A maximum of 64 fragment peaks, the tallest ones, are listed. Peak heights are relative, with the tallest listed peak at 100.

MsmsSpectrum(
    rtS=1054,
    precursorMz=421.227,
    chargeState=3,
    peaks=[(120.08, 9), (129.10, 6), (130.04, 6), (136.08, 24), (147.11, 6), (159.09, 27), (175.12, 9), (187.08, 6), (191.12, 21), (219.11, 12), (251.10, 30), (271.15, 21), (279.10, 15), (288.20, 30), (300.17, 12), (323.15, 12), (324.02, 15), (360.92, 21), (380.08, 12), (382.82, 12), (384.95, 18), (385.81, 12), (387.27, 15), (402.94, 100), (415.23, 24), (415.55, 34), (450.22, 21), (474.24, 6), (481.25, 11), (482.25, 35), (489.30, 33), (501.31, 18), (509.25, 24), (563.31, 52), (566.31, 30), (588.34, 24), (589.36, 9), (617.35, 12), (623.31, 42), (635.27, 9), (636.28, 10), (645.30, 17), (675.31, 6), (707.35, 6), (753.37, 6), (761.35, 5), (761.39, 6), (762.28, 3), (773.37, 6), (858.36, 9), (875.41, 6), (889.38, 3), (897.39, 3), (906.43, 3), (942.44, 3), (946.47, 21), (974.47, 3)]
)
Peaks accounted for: 175.12 = y1, 288.20 = y2, 387.27 = y3, 415.23 = precursor-H2O^3, 415.55 = precursor-NH3^3, 501.31 = y4, 588.34 = y5, 761.35 = b6, 875.41 = b7, 946.47 = a8, 974.47 = b8
Possible identities: {"KREEMSNVLR": "medium", "RGGPNYQTGLAK": "very low"}
Different peptides fit this precursor.
Neutral mass: 1260.659 Da

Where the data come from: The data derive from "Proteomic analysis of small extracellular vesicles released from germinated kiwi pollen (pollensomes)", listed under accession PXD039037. Species: Actinidia chinensis. The proteins had been digested by trypsin. These spectra were measured on TripleTOF 6600.